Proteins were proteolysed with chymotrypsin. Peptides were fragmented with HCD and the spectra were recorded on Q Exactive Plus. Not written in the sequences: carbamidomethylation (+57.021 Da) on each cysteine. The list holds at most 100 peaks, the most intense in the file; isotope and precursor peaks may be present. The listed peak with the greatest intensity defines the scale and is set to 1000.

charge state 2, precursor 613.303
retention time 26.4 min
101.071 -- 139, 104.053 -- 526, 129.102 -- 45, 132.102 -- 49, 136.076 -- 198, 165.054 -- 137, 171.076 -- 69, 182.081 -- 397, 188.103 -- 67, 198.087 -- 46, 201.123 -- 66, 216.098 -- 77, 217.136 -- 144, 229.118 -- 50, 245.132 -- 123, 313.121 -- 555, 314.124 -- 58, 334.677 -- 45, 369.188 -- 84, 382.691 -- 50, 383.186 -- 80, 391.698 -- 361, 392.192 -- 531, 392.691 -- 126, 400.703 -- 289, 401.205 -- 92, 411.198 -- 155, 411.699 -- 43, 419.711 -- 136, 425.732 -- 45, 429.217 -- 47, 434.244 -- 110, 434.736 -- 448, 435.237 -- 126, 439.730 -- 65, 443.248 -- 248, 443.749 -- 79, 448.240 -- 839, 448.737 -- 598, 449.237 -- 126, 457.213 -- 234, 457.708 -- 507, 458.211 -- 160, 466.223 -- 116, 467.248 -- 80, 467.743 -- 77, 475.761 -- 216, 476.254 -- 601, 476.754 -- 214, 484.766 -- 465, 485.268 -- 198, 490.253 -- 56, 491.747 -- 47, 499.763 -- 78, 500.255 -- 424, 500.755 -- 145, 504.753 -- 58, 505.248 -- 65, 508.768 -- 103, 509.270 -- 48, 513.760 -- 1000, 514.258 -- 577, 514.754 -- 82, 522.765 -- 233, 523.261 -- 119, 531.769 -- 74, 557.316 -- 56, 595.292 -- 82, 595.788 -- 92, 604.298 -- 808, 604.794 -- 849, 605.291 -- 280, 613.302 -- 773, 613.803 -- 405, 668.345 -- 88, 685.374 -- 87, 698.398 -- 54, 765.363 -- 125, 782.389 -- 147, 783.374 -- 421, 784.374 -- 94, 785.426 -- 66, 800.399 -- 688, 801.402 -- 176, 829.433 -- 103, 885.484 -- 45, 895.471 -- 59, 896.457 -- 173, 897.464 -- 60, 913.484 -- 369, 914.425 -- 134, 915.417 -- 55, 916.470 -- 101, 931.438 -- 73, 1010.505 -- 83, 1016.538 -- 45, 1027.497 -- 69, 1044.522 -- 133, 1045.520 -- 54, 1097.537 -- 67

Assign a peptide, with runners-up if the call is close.
QSGRKGADIMY
Assignment confidence: confident, 99%

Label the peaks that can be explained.
101.071 = a_1 | 104.053 = immonium M | 136.076 = immonium Y | 182.081 = y_1 | 188.103 = a_2 | 198.087 = b_2-H2O | 201.123 = internal DI-CO | 216.098 = b_2 | 217.136 = internal IM-CO | 229.118 = internal DI | 245.132 = internal IM | 313.121 = y_2 | 314.124 = y_2 isotope | 334.677 = b_7-NH3²⁺ | 391.698 = b_8-H2O²⁺ | 392.192 = b_8-NH3²⁺ | 392.691 = b_8-NH3²⁺ isotope | 400.703 = b_8²⁺ | 401.205 = b_8²⁺ isotope | 429.217 = b_4 | 448.240 = b_9-H2O²⁺ | 513.760 = b_10-H2O²⁺ | 514.258 = b_10-H2O²⁺ isotope | 522.765 = b_10²⁺ | 557.316 = b_5 | 604.298 = parent-H2O²⁺ | 604.794 = parent-NH3²⁺ | 605.291 = parent-NH3²⁺ isotope | 613.302 = parent²⁺ | 613.803 = parent²⁺ isotope | 668.345 = b_7-NH3 | 685.374 = b_7 | 782.389 = b_8-H2O | 783.374 = b_8-NH3 | 784.374 = b_8-NH3 isotope | 800.399 = b_8 | 801.402 = b_8 isotope | 885.484 = a_9 | 895.471 = b_9-H2O | 896.457 = b_9-NH3 | 897.464 = b_9-NH3 isotope | 913.484 = b_9 | 1010.505 = y_9 | 1027.497 = b_10-NH3 | 1044.522 = b_10 | 1045.520 = b_10 isotope | 1097.537 = y_10

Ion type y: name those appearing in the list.
y1, y2, y9 and y10.

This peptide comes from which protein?
ADP/ATP translocase 1 (SLC25A4, P12235), residues 241 to 251 (shared; other genes: 1).

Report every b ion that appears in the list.
b2, b4, b5, b7, b8, b9 and b10.